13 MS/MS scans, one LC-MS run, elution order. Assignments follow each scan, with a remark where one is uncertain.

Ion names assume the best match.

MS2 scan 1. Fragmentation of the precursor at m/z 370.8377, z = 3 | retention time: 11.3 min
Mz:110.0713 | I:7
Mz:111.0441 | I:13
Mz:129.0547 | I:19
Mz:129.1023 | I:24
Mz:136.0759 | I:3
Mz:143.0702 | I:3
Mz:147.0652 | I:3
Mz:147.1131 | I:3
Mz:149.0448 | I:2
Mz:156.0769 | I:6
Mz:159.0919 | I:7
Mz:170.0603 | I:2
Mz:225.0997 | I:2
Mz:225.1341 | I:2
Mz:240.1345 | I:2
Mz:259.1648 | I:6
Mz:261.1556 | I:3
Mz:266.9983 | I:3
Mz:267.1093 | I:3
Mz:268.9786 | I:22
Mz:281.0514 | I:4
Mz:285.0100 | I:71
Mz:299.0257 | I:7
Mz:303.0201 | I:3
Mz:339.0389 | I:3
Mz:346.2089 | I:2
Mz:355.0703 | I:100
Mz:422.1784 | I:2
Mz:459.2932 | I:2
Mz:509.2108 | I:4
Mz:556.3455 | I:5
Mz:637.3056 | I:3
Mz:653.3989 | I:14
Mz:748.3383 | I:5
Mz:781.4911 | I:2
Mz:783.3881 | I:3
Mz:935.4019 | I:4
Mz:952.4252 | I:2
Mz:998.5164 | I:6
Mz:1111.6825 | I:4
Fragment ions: 159.0919 [W immonium] | 110.0713 [H immonium] | 156.0769 [y1] | 748.3383 [y6-H2O] | 509.2108 [y4] | 935.4019 [y7-NH3] | 267.1093 [y2-H2O] | 637.3056 [y5] | 952.4252 [y7] | 422.1784 [y3]
Putative peptide: GTWEKSHEH, 90%
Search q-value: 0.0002 | Taxon: Homo sapiens | Stretches of unproven order: G1-T2, W3-E4, H7-E8
Probably co-isolated: TTKKPPLAQK/3 at m/z 371.23, with 147.1131 [y1] | 346.2089 [y3] | 459.2932 [b4] | 556.3455 [b5] | 653.3989 [b6] | 781.4911 [y7]

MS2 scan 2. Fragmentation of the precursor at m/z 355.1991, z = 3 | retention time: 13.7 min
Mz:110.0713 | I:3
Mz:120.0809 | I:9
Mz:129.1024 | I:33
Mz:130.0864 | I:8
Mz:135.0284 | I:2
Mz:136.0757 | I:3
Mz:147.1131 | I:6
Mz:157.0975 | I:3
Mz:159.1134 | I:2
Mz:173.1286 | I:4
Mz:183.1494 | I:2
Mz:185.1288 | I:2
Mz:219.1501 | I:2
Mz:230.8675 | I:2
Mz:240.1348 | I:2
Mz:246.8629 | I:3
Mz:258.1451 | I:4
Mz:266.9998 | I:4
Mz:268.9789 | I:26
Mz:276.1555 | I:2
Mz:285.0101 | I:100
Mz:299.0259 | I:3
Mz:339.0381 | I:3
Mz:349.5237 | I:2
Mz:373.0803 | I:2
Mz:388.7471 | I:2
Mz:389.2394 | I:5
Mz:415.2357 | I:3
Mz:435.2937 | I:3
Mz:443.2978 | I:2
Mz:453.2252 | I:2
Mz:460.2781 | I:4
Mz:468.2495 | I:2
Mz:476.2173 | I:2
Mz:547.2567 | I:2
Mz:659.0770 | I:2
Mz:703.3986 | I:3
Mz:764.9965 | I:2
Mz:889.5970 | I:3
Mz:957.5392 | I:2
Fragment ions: 129.1024 [y1-H2O] | 130.0864 [y1-NH3] | 147.1131 [y1] | 389.2394 [y3] | 460.2781 [y4] | 258.1451 [y2-H2O] | 703.3986 [y6] | 349.5237 [p-NH3^3+] | 468.2495 [y8^2+] | 476.2173 [b4] | 276.1555 [y2]
Putative peptide: KTMDKALEK, 90%
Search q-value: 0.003 | Taxon: Homo sapiens | Stretches of unproven order: T2-M3

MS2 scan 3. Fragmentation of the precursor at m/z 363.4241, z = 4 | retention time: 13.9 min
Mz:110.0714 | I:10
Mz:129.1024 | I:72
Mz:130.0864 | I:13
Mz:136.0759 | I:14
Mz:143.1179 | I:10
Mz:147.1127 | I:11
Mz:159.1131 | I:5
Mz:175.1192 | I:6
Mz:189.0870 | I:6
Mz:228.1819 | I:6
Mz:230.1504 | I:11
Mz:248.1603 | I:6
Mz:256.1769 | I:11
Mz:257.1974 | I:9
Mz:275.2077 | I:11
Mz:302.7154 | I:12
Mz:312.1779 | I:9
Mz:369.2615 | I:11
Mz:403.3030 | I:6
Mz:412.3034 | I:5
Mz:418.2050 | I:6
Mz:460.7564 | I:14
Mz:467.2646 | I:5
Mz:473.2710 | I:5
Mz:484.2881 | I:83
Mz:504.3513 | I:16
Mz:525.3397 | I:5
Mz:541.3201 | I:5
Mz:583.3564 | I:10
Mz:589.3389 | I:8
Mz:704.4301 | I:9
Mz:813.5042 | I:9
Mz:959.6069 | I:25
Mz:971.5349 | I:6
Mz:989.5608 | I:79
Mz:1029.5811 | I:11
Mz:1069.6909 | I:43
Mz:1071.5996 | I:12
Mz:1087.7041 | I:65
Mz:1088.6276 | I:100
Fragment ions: 136.0759 [Y immonium] | 230.1504 [b2] | 110.0714 [H immonium] | 312.1779 [y2] | 175.1192 [y1]
Putative peptide: KTYSTEEYHHR, 90%
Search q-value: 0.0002 | Taxon: Homo sapiens | Stretches of unproven order: K1-T2, Y3-H9
Probably co-isolated: RVLDVTKKK/3 at m/z 362.91, with 147.1127 [y1] | 256.1769 [b2] | 275.2077 [y2] | 369.2615 [b3] | 403.3030 [y3] | 484.2881 [b4] | 504.3513 [y4] | 583.3564 [b5]

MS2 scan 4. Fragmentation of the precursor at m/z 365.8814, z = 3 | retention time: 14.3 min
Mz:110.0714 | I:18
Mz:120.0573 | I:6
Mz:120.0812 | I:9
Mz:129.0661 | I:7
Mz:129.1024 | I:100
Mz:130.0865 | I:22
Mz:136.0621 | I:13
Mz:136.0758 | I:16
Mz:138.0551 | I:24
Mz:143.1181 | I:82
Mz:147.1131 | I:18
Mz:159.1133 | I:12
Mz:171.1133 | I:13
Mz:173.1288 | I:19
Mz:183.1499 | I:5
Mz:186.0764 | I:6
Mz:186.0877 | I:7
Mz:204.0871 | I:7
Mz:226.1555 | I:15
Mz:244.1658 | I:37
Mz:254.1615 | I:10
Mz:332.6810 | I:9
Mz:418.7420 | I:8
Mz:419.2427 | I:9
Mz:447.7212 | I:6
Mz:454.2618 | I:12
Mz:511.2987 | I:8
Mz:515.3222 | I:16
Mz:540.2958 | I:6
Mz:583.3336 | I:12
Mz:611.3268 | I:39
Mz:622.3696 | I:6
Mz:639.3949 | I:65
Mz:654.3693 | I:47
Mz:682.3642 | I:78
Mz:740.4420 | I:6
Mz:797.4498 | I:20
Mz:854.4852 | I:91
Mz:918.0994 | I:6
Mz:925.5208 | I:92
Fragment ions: 129.1024 [y1-H2O] | 925.5208 [y10] | 854.4852 [y9] | 143.1181 [a2] | 639.3949 [y6] | 244.1658 [y2] | 130.0865 [y1-NH3] | 147.1131 [y1] | 226.1555 [y2-H2O] | 171.1133 [b2] | 454.2618 [y10-H2O^2+] | 254.1615 [internal PR] | 418.7420 [y9-H2O^2+] | 186.0877 [internal AGG] | 129.0661 [internal AG] | 740.4420 [y7] | 622.3696 [y6-NH3]
Putative peptide: AVAGGTPRAAPK, 99%
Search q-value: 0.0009 | Taxon: Homo sapiens | Stretches of unproven order: A1-V2, P7-A10

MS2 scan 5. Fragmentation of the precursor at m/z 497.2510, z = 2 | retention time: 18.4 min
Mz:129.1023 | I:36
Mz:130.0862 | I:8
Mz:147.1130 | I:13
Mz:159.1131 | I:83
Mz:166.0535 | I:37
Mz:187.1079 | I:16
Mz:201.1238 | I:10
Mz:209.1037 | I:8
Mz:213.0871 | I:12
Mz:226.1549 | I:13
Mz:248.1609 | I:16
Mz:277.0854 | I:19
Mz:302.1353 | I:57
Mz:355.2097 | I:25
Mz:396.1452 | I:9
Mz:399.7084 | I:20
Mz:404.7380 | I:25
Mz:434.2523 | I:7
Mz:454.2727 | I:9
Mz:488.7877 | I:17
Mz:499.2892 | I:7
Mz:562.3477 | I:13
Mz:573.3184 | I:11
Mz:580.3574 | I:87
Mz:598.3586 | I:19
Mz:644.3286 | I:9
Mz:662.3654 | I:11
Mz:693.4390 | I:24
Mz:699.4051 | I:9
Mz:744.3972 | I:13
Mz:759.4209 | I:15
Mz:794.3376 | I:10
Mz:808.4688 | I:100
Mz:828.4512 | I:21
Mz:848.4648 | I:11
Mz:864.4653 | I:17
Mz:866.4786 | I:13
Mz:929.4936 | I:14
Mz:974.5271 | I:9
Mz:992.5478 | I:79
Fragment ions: 166.0535 [y1] | 828.4512 [b8] | 277.0854 [y2-H2O] | 598.3586 [b6] | 699.4051 [b7] | 396.1452 [y3] | 499.2892 [b5]
Putative peptide: LAKGEVTEM[+15.9949], 90%
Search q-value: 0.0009 | Taxon: Homo sapiens | Stretches of unproven order: L1-E5

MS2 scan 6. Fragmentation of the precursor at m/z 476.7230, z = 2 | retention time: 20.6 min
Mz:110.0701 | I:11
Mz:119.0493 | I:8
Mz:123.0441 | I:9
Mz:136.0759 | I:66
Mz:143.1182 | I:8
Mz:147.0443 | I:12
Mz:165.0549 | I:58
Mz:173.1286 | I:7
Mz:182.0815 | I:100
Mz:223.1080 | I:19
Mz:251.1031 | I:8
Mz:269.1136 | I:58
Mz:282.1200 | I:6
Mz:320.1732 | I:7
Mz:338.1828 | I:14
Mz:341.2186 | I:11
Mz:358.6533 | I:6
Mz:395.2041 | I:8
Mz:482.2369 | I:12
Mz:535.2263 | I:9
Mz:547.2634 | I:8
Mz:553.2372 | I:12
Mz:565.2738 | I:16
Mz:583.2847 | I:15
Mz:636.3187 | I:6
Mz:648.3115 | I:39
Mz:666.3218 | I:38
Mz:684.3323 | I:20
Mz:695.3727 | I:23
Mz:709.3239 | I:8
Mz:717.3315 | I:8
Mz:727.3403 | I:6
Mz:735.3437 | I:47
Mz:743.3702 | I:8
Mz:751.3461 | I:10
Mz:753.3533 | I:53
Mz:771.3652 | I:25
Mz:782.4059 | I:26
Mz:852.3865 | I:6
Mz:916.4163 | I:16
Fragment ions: 182.0815 [y1] | 136.0759 [Y immonium] | 269.1136 [y2] | 753.3533 [b8-H2O] | 666.3218 [b7-H2O] | 771.3652 [b8] | 684.3323 [b7] | 565.2738 [b6-H2O] | 583.2847 [b6] | 338.1828 [b3] | 482.2369 [b5] | 110.0701 [H immonium] | 743.3702 [a8] | 251.1031 [y2-H2O] | 395.2041 [b4] | 320.1732 [b3-H2O] | 173.1286 [a2] | 282.1200 [internal SHG]
Putative peptide: LSHGSTTSY, 99%
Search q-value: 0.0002 | Taxon: Homo sapiens | Stretches of unproven order: L1-H3

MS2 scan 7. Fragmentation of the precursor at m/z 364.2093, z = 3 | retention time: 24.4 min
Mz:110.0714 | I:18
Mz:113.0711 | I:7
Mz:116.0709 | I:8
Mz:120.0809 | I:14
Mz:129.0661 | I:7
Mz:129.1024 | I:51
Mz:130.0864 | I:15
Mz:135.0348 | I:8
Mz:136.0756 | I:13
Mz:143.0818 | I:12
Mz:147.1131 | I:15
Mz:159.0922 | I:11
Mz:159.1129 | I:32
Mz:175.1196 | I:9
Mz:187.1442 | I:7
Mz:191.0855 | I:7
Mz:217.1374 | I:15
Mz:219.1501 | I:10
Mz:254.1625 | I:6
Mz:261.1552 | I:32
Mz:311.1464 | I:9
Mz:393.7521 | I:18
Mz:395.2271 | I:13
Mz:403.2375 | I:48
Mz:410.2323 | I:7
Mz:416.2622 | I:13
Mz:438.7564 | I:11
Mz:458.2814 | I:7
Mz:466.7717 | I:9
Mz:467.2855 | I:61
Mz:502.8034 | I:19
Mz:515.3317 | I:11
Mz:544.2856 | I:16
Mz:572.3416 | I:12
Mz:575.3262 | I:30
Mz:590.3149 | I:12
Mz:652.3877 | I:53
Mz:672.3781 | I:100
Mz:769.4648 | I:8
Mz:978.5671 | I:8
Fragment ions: 129.1024 [y1-H2O] | 147.1131 [y1] | 130.0864 [y1-NH3] | 590.3149 [y5] | 466.7717 [y8^2+] | 410.2323 [y7^2+]
Putative peptide: GTLTKNLSEK, 90%
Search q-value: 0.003 | Taxon: Homo sapiens | Stretches of unproven order: G1-T2, T4-K5, N6-E9

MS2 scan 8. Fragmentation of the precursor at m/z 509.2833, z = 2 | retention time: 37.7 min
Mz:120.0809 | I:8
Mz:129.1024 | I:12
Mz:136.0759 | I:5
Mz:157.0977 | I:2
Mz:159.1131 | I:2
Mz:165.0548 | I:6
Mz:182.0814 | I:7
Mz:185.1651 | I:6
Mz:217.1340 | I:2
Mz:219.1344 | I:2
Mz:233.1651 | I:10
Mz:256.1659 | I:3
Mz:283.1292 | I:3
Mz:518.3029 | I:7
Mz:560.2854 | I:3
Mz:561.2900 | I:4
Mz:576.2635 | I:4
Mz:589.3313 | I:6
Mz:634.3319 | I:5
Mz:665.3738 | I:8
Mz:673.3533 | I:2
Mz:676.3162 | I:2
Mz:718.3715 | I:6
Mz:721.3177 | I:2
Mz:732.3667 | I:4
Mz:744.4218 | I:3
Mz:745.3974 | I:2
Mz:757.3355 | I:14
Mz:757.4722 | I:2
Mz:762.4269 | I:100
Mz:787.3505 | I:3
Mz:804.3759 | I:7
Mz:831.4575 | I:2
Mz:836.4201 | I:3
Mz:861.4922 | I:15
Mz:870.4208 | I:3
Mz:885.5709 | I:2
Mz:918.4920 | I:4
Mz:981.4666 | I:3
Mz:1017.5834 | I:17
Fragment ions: 129.1024 [y1-H2O] | 718.3715 [y8] | 589.3313 [y7] | 918.4920 [y10] | 159.1131 [a2] | 831.4575 [y9]
Putative peptide: VSIEAGSAVGK, 90%
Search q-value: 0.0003 | Taxon: Homo sapiens | Stretches of unproven order: A5-K11
Probably co-isolated: GVVPFSQRK/2 at m/z 509.30, with 157.0977 [b2] | 256.1659 [b3] | 518.3029 [y4] | 665.3738 [y5] | 762.4269 [y6] | 861.4922 [y7]

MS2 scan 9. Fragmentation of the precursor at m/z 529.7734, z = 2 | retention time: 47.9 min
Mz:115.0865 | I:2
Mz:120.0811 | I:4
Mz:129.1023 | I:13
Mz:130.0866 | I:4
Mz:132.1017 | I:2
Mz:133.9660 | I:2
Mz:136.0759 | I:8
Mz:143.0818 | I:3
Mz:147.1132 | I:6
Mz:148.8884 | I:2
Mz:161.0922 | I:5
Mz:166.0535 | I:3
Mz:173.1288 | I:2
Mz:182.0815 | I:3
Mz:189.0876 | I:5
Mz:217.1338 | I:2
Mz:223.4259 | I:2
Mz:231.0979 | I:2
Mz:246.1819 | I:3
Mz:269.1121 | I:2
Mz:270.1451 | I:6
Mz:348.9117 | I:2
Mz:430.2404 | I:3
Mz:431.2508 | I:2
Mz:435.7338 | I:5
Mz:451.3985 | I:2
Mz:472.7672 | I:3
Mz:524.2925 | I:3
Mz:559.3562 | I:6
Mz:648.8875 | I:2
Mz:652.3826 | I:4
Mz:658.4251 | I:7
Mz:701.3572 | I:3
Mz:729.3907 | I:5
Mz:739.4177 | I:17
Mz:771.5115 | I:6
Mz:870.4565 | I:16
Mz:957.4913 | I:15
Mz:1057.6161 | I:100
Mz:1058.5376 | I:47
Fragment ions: 1058.5376 [p] | 739.4177 [y6] | 870.4565 [y7] | 957.4913 [y8] | 129.1023 [y1-H2O] | 147.1132 [y1] | 435.7338 [y7^2+] | 161.0922 [a2] | 189.0876 [b2] | 130.0866 [y1-NH3] | 120.0811 [F immonium] | 652.3826 [y5] | 524.2925 [y4] | 246.1819 [y2]
Putative peptide: TSMSKMFVK, 99%
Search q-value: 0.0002 | Taxon: Homo sapiens | Stretches of unproven order: M6-F7

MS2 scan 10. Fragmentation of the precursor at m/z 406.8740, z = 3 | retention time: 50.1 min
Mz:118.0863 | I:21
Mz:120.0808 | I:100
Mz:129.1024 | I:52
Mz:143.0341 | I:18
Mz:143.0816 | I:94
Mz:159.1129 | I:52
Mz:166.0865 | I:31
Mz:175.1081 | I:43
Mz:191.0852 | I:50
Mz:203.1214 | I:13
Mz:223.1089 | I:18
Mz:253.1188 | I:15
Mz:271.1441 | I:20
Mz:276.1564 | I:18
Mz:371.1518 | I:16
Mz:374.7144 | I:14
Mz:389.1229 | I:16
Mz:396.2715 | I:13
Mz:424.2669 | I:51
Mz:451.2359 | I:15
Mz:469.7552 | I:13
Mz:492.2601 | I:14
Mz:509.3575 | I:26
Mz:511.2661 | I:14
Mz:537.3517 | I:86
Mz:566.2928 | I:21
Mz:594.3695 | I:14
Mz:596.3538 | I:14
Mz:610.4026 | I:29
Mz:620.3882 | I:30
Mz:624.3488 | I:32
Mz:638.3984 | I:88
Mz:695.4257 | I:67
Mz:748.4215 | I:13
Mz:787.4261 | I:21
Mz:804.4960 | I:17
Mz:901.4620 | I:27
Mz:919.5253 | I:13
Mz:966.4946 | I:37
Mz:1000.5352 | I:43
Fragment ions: 120.0808 [F immonium] | 191.0852 [a2] | 1000.5352 [y8] | 966.4946 [b8] | 166.0865 [y1] | 901.4620 [y7] | 787.4261 [y6] | 566.2928 [y9^2+] | 253.1188 [y2] | 451.2359 [y7^2+] | 492.2601 [y8-NH3^2+]
Putative peptide: SMVNHRLQSF, 99%
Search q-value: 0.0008 | Taxon: Homo sapiens | Stretches of unproven order: H5-Q8

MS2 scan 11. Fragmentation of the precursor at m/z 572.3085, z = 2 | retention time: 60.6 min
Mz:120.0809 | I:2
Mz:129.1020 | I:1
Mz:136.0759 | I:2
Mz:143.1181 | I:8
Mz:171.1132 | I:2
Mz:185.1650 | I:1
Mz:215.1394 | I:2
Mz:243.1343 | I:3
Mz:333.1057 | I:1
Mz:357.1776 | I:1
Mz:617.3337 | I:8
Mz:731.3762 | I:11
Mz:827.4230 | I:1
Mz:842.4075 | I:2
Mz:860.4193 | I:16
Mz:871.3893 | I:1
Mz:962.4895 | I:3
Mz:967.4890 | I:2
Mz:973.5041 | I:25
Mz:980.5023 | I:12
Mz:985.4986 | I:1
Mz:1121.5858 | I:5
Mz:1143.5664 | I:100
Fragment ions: 973.5041 [y8] | 860.4193 [y7] | 731.3762 [y6] | 617.3337 [y5] | 143.1181 [a2] | 842.4075 [y7-H2O] | 171.1132 [b2] | 129.1020 [y1-H2O] | 357.1776 [internal IEN]
Putative peptide: AVIENPEMLK, 90%
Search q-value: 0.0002 | Taxon: Homo sapiens | Stretches of unproven order: A1-V2, P6-K10

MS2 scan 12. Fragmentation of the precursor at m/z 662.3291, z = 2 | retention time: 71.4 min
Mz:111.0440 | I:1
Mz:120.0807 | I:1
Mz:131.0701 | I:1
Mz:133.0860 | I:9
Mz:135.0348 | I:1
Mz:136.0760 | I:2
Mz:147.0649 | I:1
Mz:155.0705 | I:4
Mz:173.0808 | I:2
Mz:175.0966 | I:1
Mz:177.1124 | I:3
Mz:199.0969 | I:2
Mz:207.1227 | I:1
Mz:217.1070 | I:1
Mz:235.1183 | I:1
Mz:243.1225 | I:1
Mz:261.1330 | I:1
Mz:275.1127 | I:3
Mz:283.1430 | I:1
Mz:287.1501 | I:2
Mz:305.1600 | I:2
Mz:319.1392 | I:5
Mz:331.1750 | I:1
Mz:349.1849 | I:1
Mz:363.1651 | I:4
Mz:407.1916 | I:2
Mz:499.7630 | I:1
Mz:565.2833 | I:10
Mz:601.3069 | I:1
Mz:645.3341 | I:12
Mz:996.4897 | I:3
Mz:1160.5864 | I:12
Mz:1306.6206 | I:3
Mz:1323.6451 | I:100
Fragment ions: 1323.6451 [p] | 1160.5864 [y9] | 996.4897 [y8-NH3] | 136.0760 [Y immonium] | 283.1430 [a2] | 120.0807 [F immonium] | 499.7630 [b7^2+]
Putative peptide: YFFRVERGSY, 60%

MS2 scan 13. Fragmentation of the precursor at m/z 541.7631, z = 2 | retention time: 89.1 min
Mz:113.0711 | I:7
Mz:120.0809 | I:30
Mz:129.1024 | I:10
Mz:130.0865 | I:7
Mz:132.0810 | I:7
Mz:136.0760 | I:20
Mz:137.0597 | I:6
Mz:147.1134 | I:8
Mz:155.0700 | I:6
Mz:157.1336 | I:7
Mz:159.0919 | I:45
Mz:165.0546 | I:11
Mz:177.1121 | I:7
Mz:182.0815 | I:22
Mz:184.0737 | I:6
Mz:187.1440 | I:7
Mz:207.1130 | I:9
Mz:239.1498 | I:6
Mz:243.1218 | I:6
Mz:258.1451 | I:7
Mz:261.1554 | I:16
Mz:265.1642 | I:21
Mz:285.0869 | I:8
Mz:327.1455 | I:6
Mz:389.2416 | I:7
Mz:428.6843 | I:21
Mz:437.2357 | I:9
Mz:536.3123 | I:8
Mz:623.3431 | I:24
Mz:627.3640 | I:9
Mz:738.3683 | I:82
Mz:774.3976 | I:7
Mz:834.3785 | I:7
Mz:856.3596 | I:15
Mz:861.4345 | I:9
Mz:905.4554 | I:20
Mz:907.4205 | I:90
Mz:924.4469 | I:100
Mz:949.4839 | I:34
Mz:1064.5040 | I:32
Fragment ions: 924.4469 [y7] | 907.4205 [y7-NH3] | 738.3683 [y6] | 159.0919 [W immonium] | 120.0809 [F immonium] | 623.3431 [y5] | 129.1024 [y1-H2O] | 536.3123 [y4] | 147.1134 [y1] | 130.0865 [y1-NH3] | 258.1451 [y2-H2O] | 389.2416 [y3] | 327.1455 [b3-H2O]
Putative peptide: GTWDSFLEK, 99%
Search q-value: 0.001 | Stretches of unproven order: G1-T2, L7-E8

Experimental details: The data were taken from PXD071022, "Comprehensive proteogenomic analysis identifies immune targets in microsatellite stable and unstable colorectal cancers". Derived from Homo sapiens. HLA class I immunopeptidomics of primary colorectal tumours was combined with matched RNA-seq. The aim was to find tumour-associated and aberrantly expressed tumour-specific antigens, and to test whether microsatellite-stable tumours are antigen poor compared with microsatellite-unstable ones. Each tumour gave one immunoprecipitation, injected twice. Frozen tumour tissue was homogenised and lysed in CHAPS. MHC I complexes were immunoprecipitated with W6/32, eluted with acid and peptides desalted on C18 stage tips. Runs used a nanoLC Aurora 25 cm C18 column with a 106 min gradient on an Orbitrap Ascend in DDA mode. The sample: material: primary tumor tissue (colon); clinical group: colorectal adenocarcinoma; extract: HLA class I peptides (W6/32 immunoprecipitation). The analysis was done without digesting the sample with a protease. Acquired on Orbitrap Ascend.